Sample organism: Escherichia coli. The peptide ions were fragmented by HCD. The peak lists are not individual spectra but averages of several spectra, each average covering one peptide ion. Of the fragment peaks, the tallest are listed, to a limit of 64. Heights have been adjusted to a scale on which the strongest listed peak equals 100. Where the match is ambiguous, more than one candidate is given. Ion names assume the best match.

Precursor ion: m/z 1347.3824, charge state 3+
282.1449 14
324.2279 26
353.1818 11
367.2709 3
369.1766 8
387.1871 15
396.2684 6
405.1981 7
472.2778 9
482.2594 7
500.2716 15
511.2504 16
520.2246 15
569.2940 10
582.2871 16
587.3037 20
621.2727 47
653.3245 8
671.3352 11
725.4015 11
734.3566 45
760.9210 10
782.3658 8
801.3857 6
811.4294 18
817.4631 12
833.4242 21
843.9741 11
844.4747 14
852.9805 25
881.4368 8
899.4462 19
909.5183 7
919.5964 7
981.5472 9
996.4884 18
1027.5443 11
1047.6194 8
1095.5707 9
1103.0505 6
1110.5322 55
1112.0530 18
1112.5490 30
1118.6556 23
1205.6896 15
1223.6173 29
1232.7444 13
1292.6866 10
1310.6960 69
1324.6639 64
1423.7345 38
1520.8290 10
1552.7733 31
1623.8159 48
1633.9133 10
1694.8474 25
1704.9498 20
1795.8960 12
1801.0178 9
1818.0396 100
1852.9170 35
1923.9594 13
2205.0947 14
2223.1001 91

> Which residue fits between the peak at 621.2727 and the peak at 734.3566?
The difference is 113.0839, which corresponds to leucine or isoleucine (L/I), residue mass 113.0841.

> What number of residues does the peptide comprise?
39 residues long.

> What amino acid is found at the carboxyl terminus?
Lysine, K.

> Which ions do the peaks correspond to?
y3 +EEK 405.20
y4 +D 520.22
y5 +T 621.27
y6 +I 734.36
y7 +V 833.42
y8 +Y 996.49
y9 +N 1110.53
y10 +I 1223.62
y11 +T 1324.66
y12 +V 1423.73
y13 +E 1552.77
y14 +A 1623.82
y15 +A 1694.85
y16 +T 1795.90
y17 +G 1852.92
y18 +A 1923.96
y21 +PTT 2223.10
y21 2+ 1112.05
b4 387.19
b5 +L 500.27
b6 +S 587.30
b9 +PTN 899.45
b10 +K 1027.54
b13 +PSV 1310.70
b15 +PI 1520.83
b15 2+ 760.92
b16 +L 1633.91
b16 2+ 817.46
b17 +A 1704.95
b17 2+ 852.98
b18 +I 1818.04
b18 2+ 909.52
y21-H2O 2205.09
y21-H2O 2+ 1103.05
b4-H2O 369.18
b5-H2O 482.26
b6-H2O 569.29
b9-H2O 881.44
b13-H2O 1292.69
b17-H2O 2+ 843.97
b17-NH3 2+ 844.47
b18-NH3 1801.02
a5 472.28
int PIL 324.23
y21 2+ 13C 1112.55

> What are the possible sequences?
1. SLEGLSPTNKPSVPILAIPTTAGTAAEVTINYVITDEEK (prob. 0.99)

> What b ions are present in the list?
b4, b5, b6, b9, b10, b13, b15, b16, b17 and b18.

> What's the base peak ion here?
You are looking at b18 at m/z 1818.0396, which corresponds to the first 18 residues (SLEGLSPTNKPSVPILAI), charge 1+.

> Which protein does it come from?
Lactaldehyde reductase (fucO, P0A9S1), residues 120 to 158.